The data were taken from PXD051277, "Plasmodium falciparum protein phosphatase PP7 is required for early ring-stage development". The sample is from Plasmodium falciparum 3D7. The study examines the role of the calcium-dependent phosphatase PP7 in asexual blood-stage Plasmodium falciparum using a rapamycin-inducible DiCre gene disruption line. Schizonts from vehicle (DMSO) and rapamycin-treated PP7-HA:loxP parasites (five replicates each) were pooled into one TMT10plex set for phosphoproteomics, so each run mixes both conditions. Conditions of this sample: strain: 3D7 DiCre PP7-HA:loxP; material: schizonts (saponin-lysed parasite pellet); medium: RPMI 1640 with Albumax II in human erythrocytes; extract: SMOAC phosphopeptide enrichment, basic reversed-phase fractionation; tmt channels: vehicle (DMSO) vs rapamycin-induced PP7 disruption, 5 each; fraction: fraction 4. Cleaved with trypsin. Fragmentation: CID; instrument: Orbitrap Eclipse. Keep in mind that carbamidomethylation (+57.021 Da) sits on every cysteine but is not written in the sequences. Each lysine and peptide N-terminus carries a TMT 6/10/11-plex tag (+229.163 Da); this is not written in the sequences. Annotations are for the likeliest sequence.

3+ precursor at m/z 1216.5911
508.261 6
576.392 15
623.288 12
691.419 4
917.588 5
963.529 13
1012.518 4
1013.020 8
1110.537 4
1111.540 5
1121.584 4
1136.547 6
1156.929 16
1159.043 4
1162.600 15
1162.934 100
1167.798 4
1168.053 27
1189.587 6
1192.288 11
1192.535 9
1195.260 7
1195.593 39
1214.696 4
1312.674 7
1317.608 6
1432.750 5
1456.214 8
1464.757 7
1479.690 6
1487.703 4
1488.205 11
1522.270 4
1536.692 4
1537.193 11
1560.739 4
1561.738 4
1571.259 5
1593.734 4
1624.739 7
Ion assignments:
576.392 → y3
691.419 → y4
917.588 → y6
1312.674 → y9
1012.518 → y15(2+)
508.261 → b2
623.288 → b3
1110.537 → b7
1624.739 → b12
1536.692 → b24(2+)
1214.696 → y9-H3PO4
963.529 → y15-H3PO4(2+)
1561.738 → y25-H2O(2+)
1560.739 → b12-CH4SO
1487.703 → b24-H3PO4(2+)
1195.260 → p-CH4SO(3+)
1013.020 → y15(2+) iso1
1111.540 → b7 iso1
1488.205 → b24-H3PO4(2+) iso1
1537.193 → b24(2+) iso1
Match: YDDM[Oxidation]NILAQGEEPRITEDNNS[Phospho]LLDISK (good, 90%)
Mods: oxidation on M4 and phosphorylation on S21; Formula: C146[13C]8H250N37[15N]2O58PS; Calculated mass: 3646.7479 Da; Share of listed intensity explained: 33%; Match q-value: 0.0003; Organism: Plasmodium falciparum; Stretches of unproven order: Y1-D2, M4-L7, A8-E12, P13-D18, N19-S21, I25-K27